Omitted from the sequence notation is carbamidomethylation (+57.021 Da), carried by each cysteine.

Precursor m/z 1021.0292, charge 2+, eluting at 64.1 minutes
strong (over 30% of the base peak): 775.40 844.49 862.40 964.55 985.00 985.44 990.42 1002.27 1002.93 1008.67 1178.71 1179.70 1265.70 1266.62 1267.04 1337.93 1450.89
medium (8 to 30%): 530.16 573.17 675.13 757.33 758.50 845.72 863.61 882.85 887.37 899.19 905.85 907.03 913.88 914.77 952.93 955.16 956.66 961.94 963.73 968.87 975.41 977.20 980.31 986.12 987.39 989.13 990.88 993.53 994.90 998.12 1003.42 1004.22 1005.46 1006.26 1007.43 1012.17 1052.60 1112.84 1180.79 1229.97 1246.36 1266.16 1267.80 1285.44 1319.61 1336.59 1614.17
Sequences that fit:
1. EGQIYLASPYTAAASALTGR selected as M+1 (0.85)
PTMs: none; Elemental formula: C90H142N24O30; Explained intensity: 17%; Neutral mass: 2040.044 Da (M+1 peak)
Marked peaks: 573.17 -> b5-18, 757.33 -> b7-18, 775.40 -> b7, 844.49 -> b8-18, 862.40 -> b8, 1178.71 -> y12, 1265.70 -> y13, 1336.59 -> y14

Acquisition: Sample: Arabidopsis thaliana. The study searches for proteins interacting with ARGONAUTE 1 (AGO1) in Arabidopsis seedlings grown under copper deficiency or copper sufficiency. Twin-Strep-tagged AGO1 complexes from independent transgenic lines were affinity purified and identified by tandem MS, with a TST-GFP line as a control for nonspecific binding. The sample: strain: Col-0; material: seedlings; time: 12 days growth; extract: Strep-Tactin affinity purification of TST-AGO1 complexes. Cleaved with trypsin. Which instrument and fragmentation? Orbitrap Fusion and CID. Expect fragment mass errors of up to 0.5 m/z.